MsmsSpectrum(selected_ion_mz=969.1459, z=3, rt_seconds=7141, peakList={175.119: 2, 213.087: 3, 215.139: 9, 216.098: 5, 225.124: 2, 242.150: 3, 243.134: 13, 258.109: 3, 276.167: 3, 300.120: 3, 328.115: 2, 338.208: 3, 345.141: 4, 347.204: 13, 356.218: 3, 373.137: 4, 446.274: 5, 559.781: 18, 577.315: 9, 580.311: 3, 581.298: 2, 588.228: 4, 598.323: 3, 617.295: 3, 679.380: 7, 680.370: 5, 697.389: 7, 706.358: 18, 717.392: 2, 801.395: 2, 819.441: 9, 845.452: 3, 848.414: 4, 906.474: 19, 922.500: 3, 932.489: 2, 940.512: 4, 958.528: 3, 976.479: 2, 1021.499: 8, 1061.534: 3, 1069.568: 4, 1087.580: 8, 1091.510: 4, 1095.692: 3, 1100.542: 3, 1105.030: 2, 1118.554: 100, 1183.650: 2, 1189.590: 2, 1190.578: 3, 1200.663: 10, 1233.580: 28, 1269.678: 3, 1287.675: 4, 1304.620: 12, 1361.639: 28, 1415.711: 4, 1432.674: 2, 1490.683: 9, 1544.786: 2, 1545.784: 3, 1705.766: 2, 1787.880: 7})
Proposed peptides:
1. ELIQNVKDFLSQEGADPDSIEMVATR - 99%
Modified residues: none; Elemental formula: C124H201N33O45S; Calculated mass: 2904.4175 Da; Backbone bonds with an ion: 21 of 25; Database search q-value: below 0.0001; From protein: Laminin subunit beta-2 (Lamb2, Q61292); Location: 1515-1540; Neutral mass: 2904.416 Da; Residues the ladder does not order: E1-L2, Q4-N5, K7-D8, S11-Q12
Peaks accounted for:
175.119: y1
213.087: internal-DP
215.139: a2
216.098: internal-SQ
225.124: b2-H2O
242.150: internal-IQ
243.134: b2
258.109: internal-QE
276.167: y2
300.120: internal-PDS
328.115: internal-DPD
338.208: b3-H2O
345.141: internal-SQE
347.204: y3
356.218: b3
373.137: internal-EGAD
446.274: y4
559.781: y10++
577.315: y5
580.311: b5-H2O
581.298: b5-NH3
598.323: b5
617.295: y11++
679.380: b6-H2O
680.370: b6-NH3
697.389: b6
706.358: y6
819.441: y7
906.474: y8
922.500: b8-H2O
940.512: b8
1021.499: y9
1069.568: b9-H2O
1087.580: b9
1100.542: b20++
1105.030: y20++
1118.554: y10
1183.650: b10-NH3
1200.663: b10
1233.580: y11
1269.678: b11-H2O
1304.620: y12
1361.639: y13
1490.683: y14
1544.786: b13
1545.784: b13 isotope
1705.766: y16
1787.880: b16

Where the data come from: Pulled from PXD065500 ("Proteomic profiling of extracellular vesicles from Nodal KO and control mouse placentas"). The sample material stems from Mus musculus. Experimental condition: material: placental extracellular vesicles; time: embryonic day 10.5; extract: size exclusion chromatography EVs, gel band. Digested with trypsin. These spectra were measured on Orbitrap Fusion.